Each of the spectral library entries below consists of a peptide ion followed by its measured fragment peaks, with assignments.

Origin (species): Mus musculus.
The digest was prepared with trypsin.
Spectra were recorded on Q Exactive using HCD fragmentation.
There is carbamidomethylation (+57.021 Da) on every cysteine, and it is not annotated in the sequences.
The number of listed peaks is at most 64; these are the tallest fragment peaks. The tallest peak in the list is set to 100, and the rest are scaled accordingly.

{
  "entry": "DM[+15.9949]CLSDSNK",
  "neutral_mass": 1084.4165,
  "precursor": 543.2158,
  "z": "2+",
  "ions": [[84.05, 23], [84.08, 52, "imm K-NH3"], [84.55, 7], [86.10, 18, "imm L/I"], [88.04, 13, "a1"], [91.78, 18], [97.04, 8], [100.11, 13], [101.07, 12], [103.89, 7], [110.07, 19], [112.05, 13], [129.10, 100, "y1-H2O"], [130.09, 27, "y1-NH3"], [133.04, 14, "imm C(cam)"], [136.06, 12], [147.11, 52, "y1"], [171.08, 21], [174.75, 9], [175.12, 20], [177.72, 10], [180.47, 9], [181.06, 10], [182.04, 71], [199.07, 29, "b2-CH4SO"], [212.10, 19], [246.04, 16], [246.13, 13], [263.07, 49, "b2"], [332.09, 11], [348.19, 19, "y3"], [423.10, 18, "b3"], [435.23, 12], [463.22, 13, "y4"], [467.84, 11], [494.26, 57], [494.70, 12], [525.32, 12], [550.25, 34, "y5"], [663.33, 21, "y6"], [770.24, 11], [823.36, 33, "y7"], [869.44, 22], [913.15, 10]]
}
Probability: 99%

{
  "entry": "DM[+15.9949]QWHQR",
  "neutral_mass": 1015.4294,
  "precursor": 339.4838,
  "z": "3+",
  "ions": [[72.08, 18], [74.06, 14], [84.04, 42, "imm Q-NH3"], [84.08, 26], [86.10, 68], [88.04, 74, "a1"], [101.07, 22, "imm Q"], [110.07, 44, "imm H"], [111.06, 10], [112.09, 13, "imm R-NH3"], [120.08, 44], [127.09, 10], [129.10, 48], [130.07, 21], [130.09, 15], [136.04, 12], [136.08, 28], [139.05, 25], [140.07, 10], [143.12, 13], [147.11, 19], [153.07, 13], [155.08, 17], [157.06, 12], [158.09, 11, "y1-NH3"], [159.09, 19, "imm W"], [171.08, 20], [175.12, 73, "y1"], [181.06, 27], [182.04, 36], [184.11, 10], [185.09, 10], [187.14, 13], [199.07, 35, "b2-CH4SO"], [212.10, 16], [220.62, 48, "y3^2+"], [226.12, 13], [250.08, 10], [262.15, 11], [279.81, 12], [286.15, 23, "y2-NH3"], [292.47, 14], [298.14, 31], [300.80, 56], [303.18, 78, "y2"], [304.16, 16], [305.15, 35, "y4-NH3^2+"], [306.47, 45], [312.15, 10], [312.48, 17], [313.66, 41, "y4^2+"], [318.15, 38, "precursor-CH4SO^3+"], [322.66, 10], [331.67, 62], [360.66, 15], [361.22, 15], [368.69, 32], [369.18, 100, "y5-NH3^2+"], [424.20, 12], [440.24, 48, "y3"], [451.23, 30], [474.30, 12], [525.31, 19], [582.33, 48]]
}
Probability: 95%

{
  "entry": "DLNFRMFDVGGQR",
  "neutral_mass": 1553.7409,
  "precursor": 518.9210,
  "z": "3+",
  "ions": [[120.08, 17, "imm F"], [129.10, 3], [141.10, 4], [147.11, 2], [149.04, 12], [156.10, 4], [158.09, 3, "y1-NH3"], [167.06, 18], [175.12, 12, "y1"], [183.11, 7], [187.11, 4], [201.12, 100, "a2"], [223.06, 4], [229.12, 14, "b2"], [234.12, 4], [239.09, 8], [244.17, 3], [272.18, 3], [281.05, 8], [286.15, 3, "y2-NH3"], [287.15, 3], [299.03, 4], [299.06, 96], [343.17, 2, "b3"], [344.98, 18], [359.03, 13], [360.20, 11, "y3"], [400.19, 6, "y4-NH3"], [415.04, 24], [417.16, 3], [417.22, 61, "y4"], [428.26, 3], [454.72, 4], [459.26, 3], [509.77, 5], [516.29, 34, "y5"], [533.27, 6, "y9^2+"], [550.25, 2, "RMFD internal"], [591.29, 3], [598.30, 3, "y10-NH3^2+"], [606.80, 18, "y10^2+"], [607.30, 20, "y10^2+ isotope"], [631.31, 14, "y6"], [631.69, 2], [646.33, 6, "b5"], [650.28, 3], [654.81, 4, "y11-H2O^2+"], [655.31, 11, "y11-NH3^2+"], [663.82, 77, "y11^2+"], [669.31, 6], [669.81, 6], [697.32, 4], [725.36, 4], [726.35, 5], [738.36, 5], [749.38, 3], [760.35, 3, "b6-NH3"], [778.39, 8, "y7"], [794.33, 4], [811.35, 17], [909.42, 4, "y8"], [924.45, 4, "b7"], [1022.45, 5, "b8-NH3"], [1039.47, 18, "b8"]]
}
Probability: 99%

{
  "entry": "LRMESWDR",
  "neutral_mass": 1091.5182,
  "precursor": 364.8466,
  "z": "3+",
  "ions": [[84.05, 7, "imm E-H2O"], [84.08, 10], [86.10, 100, "imm L/I"], [101.07, 6], [102.06, 12, "imm E"], [104.05, 19, "imm M"], [110.07, 4], [112.09, 4, "imm R-NH3"], [115.09, 4], [120.08, 36], [127.09, 8, "b2-NH3^2+"], [129.07, 8], [129.10, 11], [130.07, 7], [130.09, 7], [132.08, 5], [136.08, 4], [143.12, 5], [147.11, 12], [158.09, 6, "y1-NH3"], [159.09, 26, "imm W"], [169.13, 27], [170.06, 9], [171.15, 14], [175.12, 46, "y1"], [186.09, 4], [197.13, 4], [199.14, 11], [201.12, 13], [211.14, 4], [215.14, 4], [217.14, 35], [230.10, 10, "y3-NH3^2+"], [244.16, 6], [245.13, 14], [253.17, 20, "b2-NH3"], [255.15, 4], [270.19, 16, "b2"], [272.17, 18], [273.12, 5, "y2-NH3"], [280.15, 4], [290.15, 24, "y2"], [298.63, 6], [301.62, 4], [352.20, 4], [369.22, 23], [401.23, 6, "b3"], [404.90, 5], [431.24, 4], [437.92, 4], [438.25, 5], [462.24, 5], [467.13, 4], [476.22, 16, "y3"], [482.31, 31], [490.22, 5, "y7^2+"], [502.28, 4, "a4"], [530.27, 8, "b4"], [543.32, 4], [563.26, 10, "y4"], [598.33, 7], [613.35, 11], [615.35, 4], [655.35, 13]]
}
Probability: 99%

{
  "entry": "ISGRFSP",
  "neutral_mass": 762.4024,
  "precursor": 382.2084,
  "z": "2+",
  "ions": [[69.07, 5], [70.07, 9, "imm P"], [72.08, 16], [74.06, 2], [84.04, 2], [84.08, 7], [86.08, 1], [86.10, 100, "imm L/I"], [87.06, 3], [88.04, 2], [101.07, 1], [104.05, 3], [110.07, 3], [112.09, 1, "imm R-NH3"], [116.07, 12, "y1"], [117.10, 1], [120.08, 9, "imm F"], [129.10, 9], [130.09, 5], [136.08, 2], [147.11, 9], [173.13, 6, "a2"], [175.12, 4], [183.15, 2], [187.14, 1], [197.13, 2], [201.12, 4, "b2"], [203.10, 1, "y2"], [260.20, 2], [288.20, 1], [301.16, 1, "SGR internal"], [325.18, 5], [352.70, 1], [435.27, 2], [439.22, 2], [502.31, 2], [535.26, 1], [536.32, 2], [553.28, 1], [563.29, 5, "y5"], [648.35, 1, "b6"], [649.35, 2], [650.32, 16, "y6"]]
}
Probability: 90%